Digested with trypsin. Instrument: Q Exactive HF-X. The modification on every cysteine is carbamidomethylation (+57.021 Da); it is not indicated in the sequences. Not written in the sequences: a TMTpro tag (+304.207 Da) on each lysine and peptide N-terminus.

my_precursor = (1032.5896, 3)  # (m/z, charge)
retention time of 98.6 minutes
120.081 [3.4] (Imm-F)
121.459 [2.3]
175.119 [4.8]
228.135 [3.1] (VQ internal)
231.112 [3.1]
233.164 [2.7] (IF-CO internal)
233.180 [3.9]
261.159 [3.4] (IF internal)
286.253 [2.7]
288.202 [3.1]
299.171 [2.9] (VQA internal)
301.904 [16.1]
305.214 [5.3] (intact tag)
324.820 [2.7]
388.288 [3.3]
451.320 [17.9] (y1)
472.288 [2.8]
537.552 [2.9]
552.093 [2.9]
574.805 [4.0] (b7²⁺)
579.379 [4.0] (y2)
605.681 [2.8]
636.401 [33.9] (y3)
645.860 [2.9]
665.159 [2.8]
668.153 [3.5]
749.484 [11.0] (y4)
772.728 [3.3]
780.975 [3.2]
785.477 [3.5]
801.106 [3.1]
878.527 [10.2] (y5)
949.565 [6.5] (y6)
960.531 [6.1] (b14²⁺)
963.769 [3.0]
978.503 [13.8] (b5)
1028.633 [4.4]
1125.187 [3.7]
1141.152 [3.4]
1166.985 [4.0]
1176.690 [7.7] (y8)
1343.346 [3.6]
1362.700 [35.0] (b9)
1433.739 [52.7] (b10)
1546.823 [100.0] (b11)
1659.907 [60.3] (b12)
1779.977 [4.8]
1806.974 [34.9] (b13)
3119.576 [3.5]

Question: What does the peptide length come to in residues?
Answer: 22 residues.

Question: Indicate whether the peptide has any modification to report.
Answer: No modification to report.

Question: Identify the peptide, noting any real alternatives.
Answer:
#1 LRECDGLVDALIFIVQAEIGQK (prob. 99%)

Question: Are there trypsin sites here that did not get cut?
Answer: 1, on the C-terminal side of R2.